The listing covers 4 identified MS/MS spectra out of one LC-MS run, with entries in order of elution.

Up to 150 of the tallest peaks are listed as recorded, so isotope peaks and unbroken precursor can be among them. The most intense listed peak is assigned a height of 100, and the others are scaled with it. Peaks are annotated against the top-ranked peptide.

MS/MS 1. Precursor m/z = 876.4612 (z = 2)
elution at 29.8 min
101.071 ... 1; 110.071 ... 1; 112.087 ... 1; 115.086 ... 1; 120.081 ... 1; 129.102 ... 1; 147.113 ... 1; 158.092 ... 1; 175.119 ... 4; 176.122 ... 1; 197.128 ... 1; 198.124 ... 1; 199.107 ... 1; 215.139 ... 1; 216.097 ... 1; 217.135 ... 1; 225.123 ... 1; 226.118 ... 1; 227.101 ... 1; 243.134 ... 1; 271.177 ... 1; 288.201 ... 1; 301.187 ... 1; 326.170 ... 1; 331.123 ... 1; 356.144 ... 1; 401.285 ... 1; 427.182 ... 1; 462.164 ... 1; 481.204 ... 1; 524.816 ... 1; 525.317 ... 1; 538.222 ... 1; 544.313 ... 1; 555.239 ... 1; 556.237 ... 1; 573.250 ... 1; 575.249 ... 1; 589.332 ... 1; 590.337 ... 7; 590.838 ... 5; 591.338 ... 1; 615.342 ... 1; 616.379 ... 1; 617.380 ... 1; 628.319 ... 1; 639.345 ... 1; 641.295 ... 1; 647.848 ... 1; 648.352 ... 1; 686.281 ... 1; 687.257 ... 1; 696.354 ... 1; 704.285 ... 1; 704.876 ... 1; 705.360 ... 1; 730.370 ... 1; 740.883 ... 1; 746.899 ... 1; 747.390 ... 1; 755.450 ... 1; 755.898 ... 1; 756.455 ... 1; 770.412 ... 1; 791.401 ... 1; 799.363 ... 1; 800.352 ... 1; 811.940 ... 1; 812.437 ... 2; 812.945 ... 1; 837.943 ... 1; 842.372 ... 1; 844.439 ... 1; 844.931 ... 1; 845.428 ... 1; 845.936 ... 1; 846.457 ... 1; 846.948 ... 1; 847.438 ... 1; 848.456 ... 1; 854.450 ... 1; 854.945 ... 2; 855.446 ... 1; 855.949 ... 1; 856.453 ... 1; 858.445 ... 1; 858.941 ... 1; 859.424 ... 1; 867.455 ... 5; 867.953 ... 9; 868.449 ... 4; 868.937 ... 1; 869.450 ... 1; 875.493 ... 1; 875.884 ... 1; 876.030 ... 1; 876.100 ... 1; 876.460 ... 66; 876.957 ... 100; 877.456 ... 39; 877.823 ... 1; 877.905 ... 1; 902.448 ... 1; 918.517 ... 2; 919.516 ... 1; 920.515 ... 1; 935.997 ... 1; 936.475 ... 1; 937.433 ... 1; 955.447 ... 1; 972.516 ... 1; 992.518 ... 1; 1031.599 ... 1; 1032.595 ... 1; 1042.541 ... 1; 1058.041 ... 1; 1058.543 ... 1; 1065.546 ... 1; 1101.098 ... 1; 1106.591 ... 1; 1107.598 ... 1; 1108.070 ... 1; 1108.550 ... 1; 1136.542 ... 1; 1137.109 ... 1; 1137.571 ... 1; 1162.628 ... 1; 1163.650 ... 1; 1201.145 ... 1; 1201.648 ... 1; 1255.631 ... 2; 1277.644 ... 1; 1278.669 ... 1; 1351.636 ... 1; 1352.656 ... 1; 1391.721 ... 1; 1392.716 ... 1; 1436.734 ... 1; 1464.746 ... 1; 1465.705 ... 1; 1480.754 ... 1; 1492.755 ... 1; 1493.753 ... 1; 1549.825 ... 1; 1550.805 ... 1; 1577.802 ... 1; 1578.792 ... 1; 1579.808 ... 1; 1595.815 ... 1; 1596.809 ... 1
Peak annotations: 175.119 y1 +R | 288.201 y2 +L | 401.285 y3 +L | 616.379 y6 +GGT | 524.816 y9 2+ +IYR | 590.337 y10 2+ +M | 647.848 y11 2+ +D | 704.876 y12 2+ +N | 811.940 y14 2+ +LT | 243.134 b2 +EL | 573.250 b5 +TND | 704.285 b6 +M | 1136.542 b9 +IYR | 1351.636 b12 +GGT | 1577.802 b14 +LL | 158.092 y1-NH3 | 271.177 y2-NH3 | 755.450 y7-NH3 | 918.517 y8-NH3 | 1031.599 y9-NH3 | 1162.628 y10-NH3 | 1277.644 y11-NH3 | 639.345 y11-NH3 2+ | 1391.721 y12-NH3 | 696.354 y12-NH3 2+ | 1492.755 y13-NH3 | 225.123 b2-H2O | 326.170 b3-H2O | 555.239 b5-H2O | 686.281 b6-H2O | 687.257 b6-NH3 | 799.363 b7-H2O | 800.352 b7-NH3 | 215.139 a2 | 1108.550 a9 | 867.455 precursor-H2O 2+ | 867.953 precursor-NH3 2+ | 876.460 precursor 2+ | 216.097 int. TN | 331.123 int. TND | 462.164 int. TNDM | 112.087 Imm-R-NH3 | 176.122 y1 isotope | 525.317 y9 2+ isotope | 556.237 b5-H2O isotope | 590.838 y10 2+ isotope | 591.338 y10 2+ 2nd isotope | 617.380 y6 isotope | 648.352 y11 2+ isotope | 756.455 y7-NH3 isotope | 812.437 y14 2+ isotope | 812.945 y14 2+ 2nd isotope | 868.449 precursor-NH3 2+ isotope | 876.957 precursor 2+ isotope | 877.456 precursor 2+ 2nd isotope | 919.516 y8-NH3 isotope | 920.515 y8-NH3 2nd isotope | 1032.595 y9-NH3 isotope | 1392.716 y12-NH3 isotope | 1493.753 y13-NH3 isotope | 1578.792 b14 isotope | 1579.808 b14 2nd isotope
Suggested sequence: ELTNDMIYRGGTLLR
Chance of being right: 99%
Mods: none
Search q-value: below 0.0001
Source protein: 6-phosphofructokinase (Amuc_0210, B2UMA5)
Protein's organism: Akkermansia muciniphila
Likely interfering peptide: DGTPQPWLEDGGSIPGK (2+, m/z 877.42): 147.113 y1 | 301.187 y3 | 615.342 y7 | 730.370 y8 | 1255.631 y12

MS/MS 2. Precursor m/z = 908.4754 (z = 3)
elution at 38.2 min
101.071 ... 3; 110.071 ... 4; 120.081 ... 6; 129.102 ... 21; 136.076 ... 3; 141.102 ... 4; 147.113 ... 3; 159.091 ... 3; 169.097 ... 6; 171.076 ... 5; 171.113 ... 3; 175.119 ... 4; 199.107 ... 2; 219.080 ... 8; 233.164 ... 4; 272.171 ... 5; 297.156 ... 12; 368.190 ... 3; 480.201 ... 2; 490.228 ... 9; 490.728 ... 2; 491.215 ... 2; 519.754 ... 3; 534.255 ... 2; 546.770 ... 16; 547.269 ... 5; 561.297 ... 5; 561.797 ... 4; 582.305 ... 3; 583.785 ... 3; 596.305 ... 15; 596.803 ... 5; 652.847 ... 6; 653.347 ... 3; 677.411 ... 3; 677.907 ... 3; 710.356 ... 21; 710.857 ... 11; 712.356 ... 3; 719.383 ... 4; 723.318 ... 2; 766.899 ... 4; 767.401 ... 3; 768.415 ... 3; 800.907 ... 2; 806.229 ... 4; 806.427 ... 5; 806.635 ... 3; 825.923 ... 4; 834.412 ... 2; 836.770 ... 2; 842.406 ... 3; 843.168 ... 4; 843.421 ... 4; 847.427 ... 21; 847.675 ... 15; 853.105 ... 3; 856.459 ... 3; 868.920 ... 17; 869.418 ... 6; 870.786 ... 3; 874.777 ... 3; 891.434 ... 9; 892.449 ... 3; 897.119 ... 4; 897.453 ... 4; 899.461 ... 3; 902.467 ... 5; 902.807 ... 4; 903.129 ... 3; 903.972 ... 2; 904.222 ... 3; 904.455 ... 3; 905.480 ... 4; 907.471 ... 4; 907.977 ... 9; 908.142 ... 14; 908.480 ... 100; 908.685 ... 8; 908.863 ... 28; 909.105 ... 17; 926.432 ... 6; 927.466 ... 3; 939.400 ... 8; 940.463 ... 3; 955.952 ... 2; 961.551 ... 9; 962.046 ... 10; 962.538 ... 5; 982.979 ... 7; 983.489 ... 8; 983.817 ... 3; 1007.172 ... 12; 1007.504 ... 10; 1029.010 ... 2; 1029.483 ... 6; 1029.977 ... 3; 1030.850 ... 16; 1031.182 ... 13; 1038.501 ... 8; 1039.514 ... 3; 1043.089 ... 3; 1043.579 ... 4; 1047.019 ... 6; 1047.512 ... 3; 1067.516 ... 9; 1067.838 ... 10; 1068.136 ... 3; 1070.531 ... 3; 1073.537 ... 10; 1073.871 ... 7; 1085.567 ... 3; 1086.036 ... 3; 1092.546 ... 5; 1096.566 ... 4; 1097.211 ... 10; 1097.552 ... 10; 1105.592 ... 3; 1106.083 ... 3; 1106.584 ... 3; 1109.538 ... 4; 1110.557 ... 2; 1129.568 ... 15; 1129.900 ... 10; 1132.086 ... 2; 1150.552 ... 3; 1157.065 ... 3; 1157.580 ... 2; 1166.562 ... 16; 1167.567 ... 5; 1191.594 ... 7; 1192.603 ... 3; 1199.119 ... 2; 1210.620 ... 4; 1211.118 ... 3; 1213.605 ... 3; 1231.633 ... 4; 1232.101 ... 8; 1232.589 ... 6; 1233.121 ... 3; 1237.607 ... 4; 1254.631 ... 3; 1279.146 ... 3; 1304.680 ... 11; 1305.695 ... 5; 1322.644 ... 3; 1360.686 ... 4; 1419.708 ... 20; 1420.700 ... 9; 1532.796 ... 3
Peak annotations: 175.119 y1 +R | 719.383 y6 | 834.412 y7 +D | 891.434 y8 +G | 1038.501 y9 +F | 519.754 y9 2+ | 1109.538 y10 +A | 1166.562 y11 +G | 583.785 y11 2+ | 1322.644 y13 +GV | 1419.708 y14 +P | 710.356 y14 2+ | 1532.796 y15 +L | 766.899 y15 2+ | 1105.592 y22 2+ | 199.107 b2 +TP | 490.228 b10 2+ | 546.770 b11 2+ +L | 1191.594 b12 +V | 596.305 b12 2+ | 1304.680 b13 +L | 652.847 b13 2+ | 1254.631 y25-NH3 2+ | 171.113 a2 | 902.467 precursor-H2O 3+ | 110.071 Imm-H | 120.081 Imm-F | 490.728 b10 2+ isotope | 547.269 b11 2+ isotope | 596.803 b12 2+ isotope | 653.347 b13 2+ isotope | 710.857 y14 2+ isotope | 767.401 y15 2+ isotope | 902.807 precursor-H2O 3+ isotope | 1167.567 y11 isotope | 1192.603 b12 isotope | 1305.695 b13 isotope | 1420.700 y14 isotope
Suggested sequence: TPEDAAGVTHLVLPGVGAFGDCAEKLR
Chance of being right: 90%
Mods: none
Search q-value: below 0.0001
Source protein: Imidazole glycerol phosphate synthase subunit HisH (hisH, B2UL24)
Protein's organism: Akkermansia muciniphila

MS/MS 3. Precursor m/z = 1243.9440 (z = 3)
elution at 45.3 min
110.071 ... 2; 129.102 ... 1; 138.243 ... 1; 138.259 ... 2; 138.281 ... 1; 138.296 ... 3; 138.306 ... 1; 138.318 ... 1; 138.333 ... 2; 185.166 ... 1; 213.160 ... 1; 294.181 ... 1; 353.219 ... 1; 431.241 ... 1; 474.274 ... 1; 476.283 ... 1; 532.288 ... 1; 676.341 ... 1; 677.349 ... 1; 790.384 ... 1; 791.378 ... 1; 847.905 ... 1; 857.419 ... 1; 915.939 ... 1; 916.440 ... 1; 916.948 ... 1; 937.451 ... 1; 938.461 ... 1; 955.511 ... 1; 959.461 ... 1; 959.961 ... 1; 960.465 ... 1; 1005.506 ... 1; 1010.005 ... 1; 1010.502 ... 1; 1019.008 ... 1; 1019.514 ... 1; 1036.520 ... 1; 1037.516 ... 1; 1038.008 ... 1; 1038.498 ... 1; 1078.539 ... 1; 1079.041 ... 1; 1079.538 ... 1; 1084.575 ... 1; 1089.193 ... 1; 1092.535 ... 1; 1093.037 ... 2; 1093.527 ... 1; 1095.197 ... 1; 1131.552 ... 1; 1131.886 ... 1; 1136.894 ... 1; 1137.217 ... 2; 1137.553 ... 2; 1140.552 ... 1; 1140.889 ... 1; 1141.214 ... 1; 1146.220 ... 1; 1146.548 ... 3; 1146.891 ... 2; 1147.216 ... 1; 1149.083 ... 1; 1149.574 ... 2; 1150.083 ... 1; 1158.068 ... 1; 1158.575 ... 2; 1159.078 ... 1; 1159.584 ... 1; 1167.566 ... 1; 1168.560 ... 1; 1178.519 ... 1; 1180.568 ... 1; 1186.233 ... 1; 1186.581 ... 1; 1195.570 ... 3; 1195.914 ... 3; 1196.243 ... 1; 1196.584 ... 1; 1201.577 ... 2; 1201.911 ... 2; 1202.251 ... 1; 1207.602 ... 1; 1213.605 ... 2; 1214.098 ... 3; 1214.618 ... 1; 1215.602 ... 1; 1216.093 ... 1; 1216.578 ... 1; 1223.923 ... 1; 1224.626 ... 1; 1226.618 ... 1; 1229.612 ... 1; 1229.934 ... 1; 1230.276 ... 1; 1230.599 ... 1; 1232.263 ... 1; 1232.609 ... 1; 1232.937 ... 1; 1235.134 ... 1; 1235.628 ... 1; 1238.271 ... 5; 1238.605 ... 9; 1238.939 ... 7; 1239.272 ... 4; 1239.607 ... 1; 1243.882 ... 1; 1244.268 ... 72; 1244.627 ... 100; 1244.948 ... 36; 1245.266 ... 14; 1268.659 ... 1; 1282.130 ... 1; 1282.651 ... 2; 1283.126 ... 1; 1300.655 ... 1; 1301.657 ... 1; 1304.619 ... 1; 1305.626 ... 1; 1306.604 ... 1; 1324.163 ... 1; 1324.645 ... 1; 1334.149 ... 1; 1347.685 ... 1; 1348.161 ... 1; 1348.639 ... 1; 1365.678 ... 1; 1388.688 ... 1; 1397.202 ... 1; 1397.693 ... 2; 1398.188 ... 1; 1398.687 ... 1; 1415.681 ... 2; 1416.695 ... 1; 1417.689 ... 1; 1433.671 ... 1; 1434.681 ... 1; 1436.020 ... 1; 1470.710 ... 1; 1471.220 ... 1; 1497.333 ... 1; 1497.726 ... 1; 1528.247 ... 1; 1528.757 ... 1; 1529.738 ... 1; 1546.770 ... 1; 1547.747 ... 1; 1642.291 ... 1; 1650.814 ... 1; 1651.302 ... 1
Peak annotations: 294.181 y2 +FK | 431.241 y3 +H | 532.288 y4 +T | 676.341 y6 +GS | 790.384 y7 +N | 937.451 y8 +F | 1036.520 y9 +V | 1167.566 y10 +M | 1304.619 y11 +H | 1433.671 y12 +E | 1546.770 y13 +L | 915.939 y15 2+ +HF | 959.461 y16 2+ +S | 1158.068 y20 2+ | 1215.602 y21 2+ +D | 1084.575 b10 | 1300.655 b12 +TD | 1415.681 b13 +D | 857.419 b16 2+ +IQG | 1019.008 b19 2+ +VSH | 1092.535 b20 2+ +F | 1149.083 b21 2+ +L | 1213.605 b22 2+ +E | 1282.130 b23 2+ +H | 1397.202 b25 2+ +MV | 1470.710 b26 2+ +F | 129.102 y1-H2O | 1019.514 y9-NH3 | 1282.651 b12-H2O | 1010.005 b19-H2O 2+ | 1140.552 b21-NH3 2+ | 1388.688 b25-NH3 2+ | 1547.747 b28-NH3 2+ | 1238.271 precursor-NH3 3+ | 110.071 Imm-H | 677.349 y6 isotope | 916.440 y15 2+ isotope | 916.948 y15 2+ 2nd isotope | 938.461 y8 isotope | 959.961 y16 2+ isotope | 960.465 y16 2+ 2nd isotope | 1010.502 b19-H2O 2+ isotope | 1037.516 y9 isotope | 1093.037 b20 2+ isotope | 1158.575 y20 2+ isotope | 1159.078 y20 2+ 2nd isotope | 1159.584 y20 2+ 3rd isotope | 1168.560 y10 isotope | 1214.098 b22 2+ isotope | 1238.605 precursor-NH3 3+ isotope | 1238.939 precursor-NH3 3+ 2nd isotope | 1239.272 precursor-NH3 3+ 3rd isotope | 1301.657 b12 isotope | 1305.626 y11 isotope | 1397.693 b25 2+ isotope | 1398.188 b25 2+ 2nd isotope | 1398.687 b25 2+ 3rd isotope | 1416.695 b13 isotope | 1417.689 b13 2nd isotope | 1434.681 y12 isotope | 1471.220 b26 2+ isotope
Suggested sequence: LRVNTGSLNETDDIQGVSHFLEHMVFNGSTHFK
Chance of being right: 99%
Mods: none
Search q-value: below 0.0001
Source protein: Peptidase M16 domain protein (Amuc_0576, B2UPD6)
Protein's organism: Akkermansia muciniphila

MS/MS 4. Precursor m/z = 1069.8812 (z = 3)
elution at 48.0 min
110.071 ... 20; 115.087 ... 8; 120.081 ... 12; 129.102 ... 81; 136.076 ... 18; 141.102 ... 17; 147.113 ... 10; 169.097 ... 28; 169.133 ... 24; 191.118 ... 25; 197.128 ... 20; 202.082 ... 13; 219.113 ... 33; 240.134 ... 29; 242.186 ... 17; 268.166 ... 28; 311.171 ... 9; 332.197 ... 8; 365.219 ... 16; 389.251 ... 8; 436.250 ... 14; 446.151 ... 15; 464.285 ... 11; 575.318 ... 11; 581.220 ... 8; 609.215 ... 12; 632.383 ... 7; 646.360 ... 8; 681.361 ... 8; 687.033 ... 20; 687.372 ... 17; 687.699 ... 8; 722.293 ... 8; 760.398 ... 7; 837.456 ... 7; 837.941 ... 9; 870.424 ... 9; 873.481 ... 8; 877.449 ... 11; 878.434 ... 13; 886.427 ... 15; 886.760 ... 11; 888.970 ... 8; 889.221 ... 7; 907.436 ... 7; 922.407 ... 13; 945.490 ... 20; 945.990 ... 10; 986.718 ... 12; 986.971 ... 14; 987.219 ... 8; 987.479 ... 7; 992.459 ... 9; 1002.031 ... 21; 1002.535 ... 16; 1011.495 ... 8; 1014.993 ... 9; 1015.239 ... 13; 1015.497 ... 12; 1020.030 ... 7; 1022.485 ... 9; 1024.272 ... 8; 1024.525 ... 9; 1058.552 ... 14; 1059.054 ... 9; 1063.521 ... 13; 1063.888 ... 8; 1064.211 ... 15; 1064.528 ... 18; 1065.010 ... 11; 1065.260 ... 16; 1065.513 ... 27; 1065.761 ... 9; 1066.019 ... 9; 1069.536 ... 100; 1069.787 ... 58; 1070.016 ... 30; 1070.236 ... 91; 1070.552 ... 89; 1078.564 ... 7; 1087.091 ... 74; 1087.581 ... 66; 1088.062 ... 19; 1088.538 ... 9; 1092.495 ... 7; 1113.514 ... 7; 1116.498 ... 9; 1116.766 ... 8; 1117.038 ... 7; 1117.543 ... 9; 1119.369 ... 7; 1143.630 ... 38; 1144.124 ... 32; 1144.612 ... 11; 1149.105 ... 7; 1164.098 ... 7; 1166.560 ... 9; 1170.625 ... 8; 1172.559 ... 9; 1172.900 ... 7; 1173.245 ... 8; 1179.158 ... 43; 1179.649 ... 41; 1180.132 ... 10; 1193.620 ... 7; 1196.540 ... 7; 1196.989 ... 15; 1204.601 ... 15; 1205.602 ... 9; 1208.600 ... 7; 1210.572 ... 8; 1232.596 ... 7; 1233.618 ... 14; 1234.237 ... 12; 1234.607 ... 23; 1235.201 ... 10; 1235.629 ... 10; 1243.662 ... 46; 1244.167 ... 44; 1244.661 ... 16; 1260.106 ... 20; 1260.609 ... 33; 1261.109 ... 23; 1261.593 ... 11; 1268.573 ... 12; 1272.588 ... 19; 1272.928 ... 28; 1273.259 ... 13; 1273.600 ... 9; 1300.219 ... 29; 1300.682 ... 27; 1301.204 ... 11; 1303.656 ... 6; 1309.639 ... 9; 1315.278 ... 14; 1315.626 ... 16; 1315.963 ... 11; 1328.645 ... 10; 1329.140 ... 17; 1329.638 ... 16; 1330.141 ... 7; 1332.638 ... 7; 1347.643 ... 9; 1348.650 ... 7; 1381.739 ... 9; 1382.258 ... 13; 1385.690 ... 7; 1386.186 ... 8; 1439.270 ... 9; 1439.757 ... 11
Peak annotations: 147.113 y1 +K | 837.456 y15 2+ | 945.490 y17 2+ +SE | 1002.031 y18 2+ +L | 1087.091 y20 2+ +GL | 1143.630 y21 2+ +I | 1179.158 y22 2+ +A | 1243.662 y23 2+ +E | 1300.219 y24 2+ +L | 1381.739 y25 2+ +Y | 1439.270 y26 2+ +D | 202.082 b2 +SN | 446.151 b4 +ED | 609.215 b5 +Y | 722.293 b6 +L | 1092.495 b10 | 1117.038 b21 2+ | 129.102 y1-H2O | 242.186 y2-H2O | 1078.564 y20-NH3 2+ | 1170.625 y22-NH3 2+ | 581.220 a5 | 1063.888 precursor-H2O 3+ | 136.076 Imm-Y | 945.990 y17 2+ isotope | 1002.535 y18 2+ isotope | 1117.543 b21 2+ isotope | 1144.124 y21 2+ isotope | 1244.167 y23 2+ isotope | 1244.661 y23 2+ 2nd isotope
Suggested sequence: SNEDYLEAIGLLSEKNGTAQVRDIAEMLK
Chance of being right: 90%
Mods: none
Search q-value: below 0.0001
Source protein: Transcriptional regulator MntR (Amuc_0246, B2UME0)
Protein's organism: Akkermansia muciniphila

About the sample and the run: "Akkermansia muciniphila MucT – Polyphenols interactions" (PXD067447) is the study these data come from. Sample source (organism): Akkermansia muciniphila ATCC BAA-835. Proteolysis: trypsin. The mass spectrometer used was Orbitrap Exploris 480, with HCD as the fragmentation method.